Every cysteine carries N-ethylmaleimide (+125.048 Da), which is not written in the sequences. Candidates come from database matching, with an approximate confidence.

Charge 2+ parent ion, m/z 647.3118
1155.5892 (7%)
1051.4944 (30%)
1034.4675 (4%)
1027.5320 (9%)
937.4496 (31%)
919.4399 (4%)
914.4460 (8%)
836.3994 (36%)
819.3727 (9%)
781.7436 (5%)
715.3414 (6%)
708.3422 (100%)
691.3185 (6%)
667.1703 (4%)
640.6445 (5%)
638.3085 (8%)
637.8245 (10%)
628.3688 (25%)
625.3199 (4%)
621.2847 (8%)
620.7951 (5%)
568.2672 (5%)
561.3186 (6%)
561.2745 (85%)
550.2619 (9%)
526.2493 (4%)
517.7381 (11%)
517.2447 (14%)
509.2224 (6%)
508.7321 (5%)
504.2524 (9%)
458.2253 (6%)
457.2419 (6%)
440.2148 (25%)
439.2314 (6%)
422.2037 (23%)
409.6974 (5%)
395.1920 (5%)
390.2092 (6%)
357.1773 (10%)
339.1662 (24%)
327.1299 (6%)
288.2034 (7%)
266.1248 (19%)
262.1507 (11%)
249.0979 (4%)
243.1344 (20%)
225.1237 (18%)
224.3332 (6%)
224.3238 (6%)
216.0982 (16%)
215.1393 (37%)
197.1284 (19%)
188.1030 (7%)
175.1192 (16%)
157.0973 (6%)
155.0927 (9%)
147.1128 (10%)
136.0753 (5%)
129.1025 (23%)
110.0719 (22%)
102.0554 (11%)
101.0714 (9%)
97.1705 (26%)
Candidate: ELNTQFGNQSR
Posterior probability: 0.99
Intensity explained: 65%; Backbone bonds with an ion: 9 of 10; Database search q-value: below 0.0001; Observed mass: 1292.609 Da; Order taken from the database: E1-L2
Annotated peaks:
- y6, 708.3422
- y5, 561.2745
- a2, 215.1393
- y7, 836.3994
- y8, 937.4496
- y9, 1051.4944
- b4-H2O, 440.2148
- b3-H2O, 339.1662
- b2, 243.1344
- b2-H2O, 225.1237
- int. NT, 216.0982
- y1, 175.1192
- y9-H2O²⁺, 517.2447
- a1, 102.0554
- y2, 262.1507
- y9-NH3²⁺, 517.7381
- b3, 357.1773
- immonium Q, 101.0714
- y7-NH3, 819.3727
- y4, 504.2524
- precursor-H2O²⁺, 638.3085
- int. NT-CO, 188.1030
- int. LNTQ, 457.2419
- b6-H2O, 715.3414
- y6-NH3, 691.3185
- b4, 458.2253
- y3, 390.2092
- y7-H2O²⁺, 409.6974
- b5-H2O, 568.2672
- y8-H2O, 919.4399
- y9-NH3, 1034.4675
- y9²⁺, 526.2493

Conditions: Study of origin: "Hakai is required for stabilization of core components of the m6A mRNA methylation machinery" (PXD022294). Sample: Drosophila melanogaster. Experimental condition: strain: S2R+; material: cells; genotype: control knockdown (lacZ dsRNA). Digestion enzyme: trypsin. Instrument: Q Exactive Plus; fragmentation: HCD.